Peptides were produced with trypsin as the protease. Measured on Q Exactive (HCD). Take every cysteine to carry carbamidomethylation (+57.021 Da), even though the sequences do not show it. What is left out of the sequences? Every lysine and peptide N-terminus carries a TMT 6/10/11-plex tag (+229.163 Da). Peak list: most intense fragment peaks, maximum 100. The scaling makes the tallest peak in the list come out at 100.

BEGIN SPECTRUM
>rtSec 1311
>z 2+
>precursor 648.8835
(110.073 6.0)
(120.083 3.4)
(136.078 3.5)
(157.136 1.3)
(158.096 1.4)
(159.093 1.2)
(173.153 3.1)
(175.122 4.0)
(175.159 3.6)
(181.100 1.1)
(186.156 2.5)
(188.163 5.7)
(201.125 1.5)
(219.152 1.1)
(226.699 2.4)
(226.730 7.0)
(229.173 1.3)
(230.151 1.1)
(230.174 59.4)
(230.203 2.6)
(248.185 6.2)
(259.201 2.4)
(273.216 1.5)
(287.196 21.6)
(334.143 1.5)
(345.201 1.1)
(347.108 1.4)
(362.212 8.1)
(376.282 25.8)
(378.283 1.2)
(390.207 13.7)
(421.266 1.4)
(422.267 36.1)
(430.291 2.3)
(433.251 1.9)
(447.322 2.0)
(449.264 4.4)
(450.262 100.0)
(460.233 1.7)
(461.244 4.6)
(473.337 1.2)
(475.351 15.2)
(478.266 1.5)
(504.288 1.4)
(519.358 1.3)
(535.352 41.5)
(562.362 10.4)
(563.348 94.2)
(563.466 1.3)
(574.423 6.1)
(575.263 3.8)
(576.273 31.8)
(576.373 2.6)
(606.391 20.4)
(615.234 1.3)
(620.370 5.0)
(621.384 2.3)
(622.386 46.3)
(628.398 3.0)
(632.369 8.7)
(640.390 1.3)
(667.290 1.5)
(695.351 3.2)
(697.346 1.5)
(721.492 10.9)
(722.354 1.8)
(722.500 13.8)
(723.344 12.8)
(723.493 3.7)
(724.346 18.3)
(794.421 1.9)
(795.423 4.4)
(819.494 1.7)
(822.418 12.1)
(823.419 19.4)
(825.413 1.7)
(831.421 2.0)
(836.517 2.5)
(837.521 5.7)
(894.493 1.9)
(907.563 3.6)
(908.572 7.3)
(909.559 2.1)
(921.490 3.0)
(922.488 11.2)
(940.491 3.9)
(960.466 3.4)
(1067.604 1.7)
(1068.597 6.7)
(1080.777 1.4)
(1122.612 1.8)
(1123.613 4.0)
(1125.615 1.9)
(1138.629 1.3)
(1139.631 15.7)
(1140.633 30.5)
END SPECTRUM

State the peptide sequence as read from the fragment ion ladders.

Taking the precursor at m/z 648.8835 with its charge of 2+, we get a neutral mass of 1295.752 Da.

y ions, from the C-terminus, starting at water plus a proton (19.018):
y1 376.282: +357.264 = K(+229.16)
y2 475.351: +99.069 = V
y3 574.423: +99.072 = V
y4 721.492: +147.069 = F
y5 836.517: +115.025 = D
y6 907.563: +71.046 = A
Subtracting the last y ion from MH+: 389.20 = C(+57.02) with the terminal +229.16

From a start of one proton (1.007), the b ions read from the N-terminal end:
b1 390.207: +389.200 = C(+57.02) with the terminal +229.16
b2 461.244: +71.037 = A
b3 576.273: +115.029 = D
b4 723.344: +147.071 = F
b5 822.418: +99.074 = V
b6 921.490: +99.072 = V
Delta (MH+ - H2O - last b): 357.26 = K(+229.16)

Result: CADFVVK, 1295.731 Da (calculated).

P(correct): 99%
Ion assignments:
  230.174 intact tag
  576.273 b3
  376.282 y1
  475.351 y2
  390.207 b1
  723.344 b4
  822.418 b5
  721.492 y4
  362.212 a1
  574.423 y3
  461.244 b2
  907.563 y6
  120.083 imm F
  695.351 a4
  921.490 b6
  836.517 y5
  794.421 a5
  433.251 a2
  819.494 y5-NH3